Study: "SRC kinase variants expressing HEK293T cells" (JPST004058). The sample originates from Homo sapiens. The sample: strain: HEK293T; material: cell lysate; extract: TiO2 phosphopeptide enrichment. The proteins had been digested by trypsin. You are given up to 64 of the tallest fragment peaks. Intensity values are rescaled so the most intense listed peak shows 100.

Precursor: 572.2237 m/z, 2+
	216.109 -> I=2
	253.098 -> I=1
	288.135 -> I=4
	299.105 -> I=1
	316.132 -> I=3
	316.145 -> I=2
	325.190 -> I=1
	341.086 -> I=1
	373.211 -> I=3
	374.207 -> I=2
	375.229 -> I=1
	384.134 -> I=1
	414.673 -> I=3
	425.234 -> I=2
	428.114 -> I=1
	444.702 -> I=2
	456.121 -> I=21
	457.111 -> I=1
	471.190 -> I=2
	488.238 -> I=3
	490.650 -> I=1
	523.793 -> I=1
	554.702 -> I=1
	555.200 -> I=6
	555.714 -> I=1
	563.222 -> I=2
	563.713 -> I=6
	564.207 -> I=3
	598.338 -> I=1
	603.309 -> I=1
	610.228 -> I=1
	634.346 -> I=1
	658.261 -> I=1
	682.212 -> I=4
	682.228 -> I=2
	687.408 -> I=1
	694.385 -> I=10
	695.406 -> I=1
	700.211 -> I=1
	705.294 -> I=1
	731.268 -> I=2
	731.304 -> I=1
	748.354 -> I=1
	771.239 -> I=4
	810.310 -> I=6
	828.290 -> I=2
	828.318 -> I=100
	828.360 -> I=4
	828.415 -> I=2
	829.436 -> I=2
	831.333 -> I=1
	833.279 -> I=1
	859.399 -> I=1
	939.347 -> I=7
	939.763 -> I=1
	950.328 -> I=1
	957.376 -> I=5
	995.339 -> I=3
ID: WEPY[Phospho]DPEK
Match probability: 0.99
Modified residues: phosphorylation on Y4; Elemental formula: C50H67N10O19P; Theoretical neutral mass: 1142.4322 Da; Error: +0.6 ppm; Bond coverage: 5 of 7; Protein match: Protein FAM50A (FAM50A, Q14320); Protein positions: 324-331; Organism: Homo sapiens; Precursor neutral mass: 1142.433 Da
Identified fragments:
373.211	y3
488.238	y4
731.268	y5
828.318	y6
414.673	y6++
957.376	y7
316.132	b2
771.239	b5
810.310	y6-H2O
939.347	y7-H2O
288.135	a2
563.222	p-H2O++
563.713	p-NH3++
456.121	PY[Phospho]D internal
682.212	PY[Phospho]DPE internal